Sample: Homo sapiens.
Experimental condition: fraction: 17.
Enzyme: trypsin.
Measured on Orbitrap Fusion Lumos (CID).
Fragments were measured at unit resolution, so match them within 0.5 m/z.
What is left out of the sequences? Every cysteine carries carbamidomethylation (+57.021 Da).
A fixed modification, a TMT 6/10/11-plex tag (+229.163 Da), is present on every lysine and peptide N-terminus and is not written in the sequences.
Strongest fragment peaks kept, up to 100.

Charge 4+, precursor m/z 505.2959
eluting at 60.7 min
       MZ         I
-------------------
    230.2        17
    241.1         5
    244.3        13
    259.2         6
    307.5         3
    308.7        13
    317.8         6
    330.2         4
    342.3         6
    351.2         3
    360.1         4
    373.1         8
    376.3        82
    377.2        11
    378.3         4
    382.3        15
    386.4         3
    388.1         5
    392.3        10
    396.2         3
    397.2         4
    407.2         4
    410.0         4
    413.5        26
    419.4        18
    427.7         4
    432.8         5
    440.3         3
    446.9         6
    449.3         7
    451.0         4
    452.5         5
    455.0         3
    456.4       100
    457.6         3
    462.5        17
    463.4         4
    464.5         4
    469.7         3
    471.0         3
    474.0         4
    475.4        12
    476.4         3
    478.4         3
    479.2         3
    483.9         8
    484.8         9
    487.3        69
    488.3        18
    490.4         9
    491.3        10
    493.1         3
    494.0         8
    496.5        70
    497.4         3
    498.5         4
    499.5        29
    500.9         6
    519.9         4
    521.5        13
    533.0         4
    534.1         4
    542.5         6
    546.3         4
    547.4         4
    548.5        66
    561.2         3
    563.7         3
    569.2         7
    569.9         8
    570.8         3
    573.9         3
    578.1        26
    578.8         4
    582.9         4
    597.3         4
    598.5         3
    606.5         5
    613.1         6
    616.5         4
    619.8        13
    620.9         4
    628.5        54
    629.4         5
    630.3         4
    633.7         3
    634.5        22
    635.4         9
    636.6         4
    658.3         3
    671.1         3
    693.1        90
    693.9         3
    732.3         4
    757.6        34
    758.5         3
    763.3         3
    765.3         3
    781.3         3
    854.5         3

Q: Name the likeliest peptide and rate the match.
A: KPVEELTEEEK
Chance of being right: 0.99
Other candidates: nothing close

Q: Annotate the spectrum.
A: 376.3: y1; 377.2: y1 M+1; 382.3: y4²⁺; 392.3: b3²⁺; 521.5: b5²⁺; 578.1: b6²⁺; 628.5: b7²⁺; 634.5: y3; 635.4: y3 M+1; 693.1: b8²⁺; 757.6: b9²⁺; 763.3: y4

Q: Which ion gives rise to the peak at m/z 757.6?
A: m/z 757.6 corresponds to b9²⁺, i.e. the first 9 residues (KPVEELTEE), charge 2+.

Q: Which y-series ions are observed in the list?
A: y1, y3 and y4.